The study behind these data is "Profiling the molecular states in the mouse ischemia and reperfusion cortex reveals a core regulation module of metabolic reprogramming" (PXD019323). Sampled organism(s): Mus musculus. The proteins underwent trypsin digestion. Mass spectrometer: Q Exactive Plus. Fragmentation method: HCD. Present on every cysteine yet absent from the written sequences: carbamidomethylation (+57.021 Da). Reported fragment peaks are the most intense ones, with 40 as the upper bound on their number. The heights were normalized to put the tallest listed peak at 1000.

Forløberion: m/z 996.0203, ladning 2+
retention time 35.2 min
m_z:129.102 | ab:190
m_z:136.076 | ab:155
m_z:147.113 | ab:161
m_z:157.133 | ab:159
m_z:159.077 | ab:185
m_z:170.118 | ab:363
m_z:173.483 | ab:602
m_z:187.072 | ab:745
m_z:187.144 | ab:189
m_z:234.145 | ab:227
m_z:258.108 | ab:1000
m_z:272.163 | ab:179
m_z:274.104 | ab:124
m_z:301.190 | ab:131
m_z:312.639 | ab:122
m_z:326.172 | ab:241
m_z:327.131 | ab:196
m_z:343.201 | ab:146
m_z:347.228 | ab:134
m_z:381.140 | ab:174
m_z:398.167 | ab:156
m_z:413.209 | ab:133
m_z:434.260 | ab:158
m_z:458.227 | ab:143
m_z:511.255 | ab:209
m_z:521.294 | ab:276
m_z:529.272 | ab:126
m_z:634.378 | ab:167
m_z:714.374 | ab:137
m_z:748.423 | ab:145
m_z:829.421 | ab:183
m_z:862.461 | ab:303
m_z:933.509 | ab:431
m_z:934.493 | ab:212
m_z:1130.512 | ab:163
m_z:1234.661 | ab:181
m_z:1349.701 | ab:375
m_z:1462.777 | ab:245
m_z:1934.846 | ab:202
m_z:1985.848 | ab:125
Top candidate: GEALSALDSK[hydroxyisobutyryl]ANNLSSLSK [0.90]
Mods: hydroxyisobutyrylation on K10
Elemental formula: C83H143N23O33
Precursor error: +2.1 ppm
Intensity explained: 60%
Bonds covered: 15 of 18
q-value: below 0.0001
Species: Mus musculus
Precursor neutral mass: 1990.026 Da
Residues whose order the peaks leave open: G1-E2, L4-S5, S9-K10
Fragment ions:
| m/z | ion |
|---|---|
| 129.102 | y(1)-H2O |
| 147.113 | y(1) |
| 159.077 | a(2) |
| 187.072 | b(2) |
| 234.145 | y(2) |
| 258.108 | b(3) |
| 272.163 | internal ALS |
| 343.201 | internal ALSA |
| 347.228 | y(3) |
| 434.260 | y(4) |
| 458.227 | b(5) |
| 511.255 | b(6)-H2O |
| 521.294 | y(5) |
| 529.272 | b(6) |
| 634.378 | y(6) |
| 748.423 | y(7) |
| 862.461 | y(8) |
| 933.509 | y(9) |
| 1234.661 | y(11) |
| 1349.701 | y(12) |
| 1462.777 | y(13) |